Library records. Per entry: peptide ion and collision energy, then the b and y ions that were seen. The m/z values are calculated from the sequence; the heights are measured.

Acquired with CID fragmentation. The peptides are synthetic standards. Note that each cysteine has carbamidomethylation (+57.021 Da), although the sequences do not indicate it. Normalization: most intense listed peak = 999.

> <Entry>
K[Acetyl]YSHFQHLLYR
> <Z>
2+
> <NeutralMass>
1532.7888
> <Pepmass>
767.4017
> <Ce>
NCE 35
976.54 [999] = y7,
829.47 [729] = y6,
701.41 [679] = y5,
600.82 [609] = y9++,
1200.63 [539] = y9,
1113.60 [440] = y8,
557.30 [380] = y8++,
564.35 [380] = y4,
451.27 [350] = y3,
705.34 [350] = b5,
833.39 [330] = b6,
1083.54 [300] = b8,
1196.62 [290] = b9,
1359.68 [290] = b10,
682.35 [250] = y10++,
970.45 [200] = b7,
338.18 [170] = y2,
558.27 [170] = b4,
421.21 [140] = b3,
334.18 [130] = b2,
680.35 [120] = b10++,
542.27 [80] = b8++,
598.81 [70] = b9++,
485.73 [50] = b7++,
488.77 [20] = y7++,
1363.69 [20] = y10

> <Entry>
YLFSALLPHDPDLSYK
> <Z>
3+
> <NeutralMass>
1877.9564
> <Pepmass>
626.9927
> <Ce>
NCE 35
801.91 [999] = y14++,
728.38 [180] = y13++,
277.15 [70] = b2,
649.34 [60] = y11++,
536.26 [50] = y9++,
592.80 [50] = y10++,
858.45 [40] = y15++,
685.34 [30] = b12++,
1071.51 [30] = y9,
582.29 [20] = b5,
695.38 [20] = b6,
722.37 [20] = y6,
424.22 [10] = b3,
511.26 [10] = b4

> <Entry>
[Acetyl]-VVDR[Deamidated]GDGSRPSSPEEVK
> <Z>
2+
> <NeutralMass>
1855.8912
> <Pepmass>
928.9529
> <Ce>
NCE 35
1172.59 [999] = y11,
672.82 [909] = y13++,
751.37 [889] = y14++,
1344.64 [569] = y13,
586.80 [430] = y11++,
872.44 [310] = y8,
985.47 [230] = b9,
1256.59 [190] = b12,
1611.72 [190] = b15,
601.32 [110] = y5,
858.41 [110] = y16++,
688.35 [90] = y6,
1287.62 [90] = y12,
1710.79 [90] = b16,
808.88 [80] = y15++,
1028.54 [50] = y9,
1482.68 [50] = b14,
356.18 [40] = b3,
375.22 [40] = y3,
541.76 [40] = b10++,
742.34 [40] = b7,
829.37 [40] = b8,
1115.57 [40] = y10,
685.32 [30] = b6,
436.72 [20] = y8++,
570.29 [20] = b5,
806.37 [20] = b15++,
855.90 [20] = b16++,
1169.55 [20] = b11,
415.19 [10] = b8++,
585.28 [10] = b11++,
644.31 [10] = y12++

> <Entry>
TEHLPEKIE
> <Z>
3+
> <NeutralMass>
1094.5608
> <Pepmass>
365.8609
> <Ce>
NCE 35
354.17 [999] = b6++,
308.17 [749] = y5++,
497.76 [440] = y8++,
615.33 [320] = y5,
433.24 [260] = y7++,
518.28 [190] = y4,
481.24 [170] = b4,
474.76 [80] = b8++,
389.24 [60] = y3,
148.06 [50] = y1,
241.12 [50] = b4++,
261.14 [40] = y2,
231.10 [30] = b2,
418.22 [30] = b7++,
289.65 [20] = b5++,
728.42 [20] = y6,
368.16 [10] = b3

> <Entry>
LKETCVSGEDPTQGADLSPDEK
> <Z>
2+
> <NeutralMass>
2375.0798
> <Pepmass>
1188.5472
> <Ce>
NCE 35
1257.60 [999] = y12,
1119.50 [949] = b10,
1688.74 [200] = b16,
931.44 [170] = y9,
1888.86 [170] = b18,
1004.47 [160] = b9,
1645.72 [160] = y16,
488.24 [150] = y4,
688.35 [150] = y6,
1372.62 [150] = y13,
1801.83 [130] = b17,
1445.66 [120] = b13,
575.27 [110] = y5,
803.38 [110] = y7,
1558.69 [100] = y15,
1573.72 [90] = b15,
731.38 [80] = b6,
818.41 [80] = b7,
874.42 [50] = y8,
1050.97 [40] = b20++,
1115.49 [40] = b21++,
1132.01 [40] = y21++,
1160.54 [40] = y11,
1317.60 [40] = b12,
1502.68 [40] = b14,
472.28 [30] = b4,
1059.50 [30] = y10,
1744.79 [30] = y17,
371.23 [20] = b3,
632.31 [20] = b5,
751.84 [20] = b14++,
875.43 [20] = b8,
944.93 [20] = b18++,
1067.96 [20] = y20++,
1904.82 [20] = y18,
391.18 [10] = y3,
723.33 [10] = b13++,
952.91 [10] = y18++,
1003.44 [10] = y19++,
1501.67 [10] = y14

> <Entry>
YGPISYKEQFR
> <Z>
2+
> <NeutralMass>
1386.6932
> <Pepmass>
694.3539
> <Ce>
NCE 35
584.31 [999] = y9++,
957.48 [769] = y7,
612.82 [500] = y10++,
870.45 [410] = y6,
579.29 [270] = y4,
707.38 [270] = y5,
450.25 [120] = y3,
479.24 [80] = y7++,
1070.56 [60] = y8,
318.14 [50] = b3,
938.46 [50] = b8,
518.26 [40] = b5,
681.32 [40] = b6,
1167.62 [40] = y9,
1213.59 [40] = b10,
322.19 [30] = y2,
431.23 [30] = b4,
809.42 [30] = b7,
1066.52 [30] = b9,
535.79 [20] = y8++,
533.76 [10] = b9++,
1224.64 [10] = y10

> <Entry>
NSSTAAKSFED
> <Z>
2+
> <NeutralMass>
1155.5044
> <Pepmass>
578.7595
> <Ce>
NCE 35
512.24 [999] = b10++,
521.74 [500] = y10++,
478.22 [304] = y9++,
696.32 [261] = y6,
767.36 [239] = y7,
955.44 [239] = y9,
894.43 [195] = b9,
532.24 [174] = b6,
625.28 [174] = y5,
868.40 [174] = y8,
497.19 [152] = y4,
202.08 [109] = b2,
263.09 [109] = y2,
747.36 [109] = b8,
447.72 [87] = b9++,
660.33 [87] = b7,
390.16 [65] = b4,
410.16 [65] = y3,
1023.47 [65] = b10,
1042.47 [43] = y10,
374.19 [22] = b8++

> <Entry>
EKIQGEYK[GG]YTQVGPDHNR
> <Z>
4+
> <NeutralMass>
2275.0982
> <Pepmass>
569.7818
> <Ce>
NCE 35
593.78 [999] = y10++,
531.26 [480] = y12+++,
512.25 [270] = y9++,
476.90 [190] = y11+++,
348.16 [170] = y6++,
695.32 [170] = y6,
541.25 [150] = y4,
638.30 [150] = y5,
673.66 [140] = y16+++,
319.65 [90] = y5++,
397.70 [90] = y7++,
714.85 [90] = y11++,
796.38 [90] = y12++,
426.22 [60] = y3,
527.94 [60] = b12+++,
556.31 [60] = b5,
546.94 [50] = b13+++,
677.84 [50] = b10++,
741.86 [50] = b11++,
794.39 [50] = y7,
461.73 [40] = y8++,
545.78 [40] = b8++,
716.36 [40] = y17+++,
889.42 [40] = y14++,
213.61 [30] = y3++,
499.29 [30] = b4,
627.31 [30] = b9++,
635.97 [30] = y15+++,
685.35 [30] = b6,
791.40 [30] = b12++,
289.16 [20] = y2,
371.23 [20] = b3,
452.23 [20] = b10+++,
819.91 [20] = b13++,
848.41 [20] = b7,
258.14 [10] = b2,
341.84 [10] = y9+++,
396.19 [10] = y10+++,
494.91 [10] = b11+++,
574.27 [10] = y13+++,
617.64 [10] = b15+++,
663.32 [10] = b16+++,
860.91 [10] = y13++

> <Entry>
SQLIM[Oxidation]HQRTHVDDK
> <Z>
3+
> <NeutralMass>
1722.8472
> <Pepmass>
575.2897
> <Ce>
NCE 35
731.86 [999] = b12++,
754.89 [649] = y12++,
698.34 [240] = y11++,
262.14 [210] = y2,
789.38 [180] = b13++,
216.10 [110] = b2,
641.80 [110] = y10++,
568.28 [60] = y9++,
329.18 [50] = b3,
624.82 [40] = b10++,
499.75 [30] = y8++,
377.17 [20] = y3,
556.29 [20] = b9++,
674.35 [20] = b11++,
714.34 [20] = y6,
726.36 [20] = b6,
435.73 [10] = y7++,
442.27 [10] = b4,
476.24 [10] = y4

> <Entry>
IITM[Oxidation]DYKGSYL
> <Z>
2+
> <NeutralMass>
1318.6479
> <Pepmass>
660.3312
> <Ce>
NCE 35
547.25 [999] = y9++,
1093.49 [400] = y9,
594.78 [310] = b10++,
1025.50 [210] = b9,
295.17 [130] = y2,
845.40 [120] = y7,
227.18 [110] = b2,
753.35 [110] = b6,
603.79 [100] = y10++,
730.38 [90] = y6,
881.44 [70] = b7,
992.44 [70] = y8,
567.31 [60] = y5,
1188.56 [60] = b10,
590.29 [50] = b5,
439.22 [30] = y4,
475.26 [30] = b4,
513.25 [30] = b9++,
328.22 [20] = b3,
938.47 [20] = b8,
1206.57 [20] = y10,
496.72 [10] = y8++

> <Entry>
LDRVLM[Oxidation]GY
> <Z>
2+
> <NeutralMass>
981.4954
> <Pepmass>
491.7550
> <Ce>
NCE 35
744.41 [999] = b6,
239.10 [549] = y2,
597.37 [480] = b5,
386.14 [470] = y3,
801.43 [380] = b7,
598.29 [320] = y5,
182.08 [300] = y1,
401.22 [270] = b7++,
385.22 [240] = b3,
754.39 [180] = y6,
372.71 [130] = b6++,
484.29 [110] = b4,
229.12 [60] = b2,
435.21 [40] = y7++,
499.22 [40] = y4,
242.65 [10] = b4++

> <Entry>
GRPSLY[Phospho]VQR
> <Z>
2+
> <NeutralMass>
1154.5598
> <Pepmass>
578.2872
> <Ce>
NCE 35
942.44 [999] = y7,
214.13 [250] = b2,
471.73 [220] = y7++,
981.46 [100] = b8,
853.40 [70] = b7,
758.36 [50] = y5,
845.39 [50] = y6,
511.30 [40] = b5,
645.28 [40] = y4,
754.33 [40] = b6,
175.12 [30] = y1,
491.23 [30] = b8++,
549.78 [30] = y8++,
303.18 [20] = y2,
398.21 [20] = b4,
402.25 [20] = y3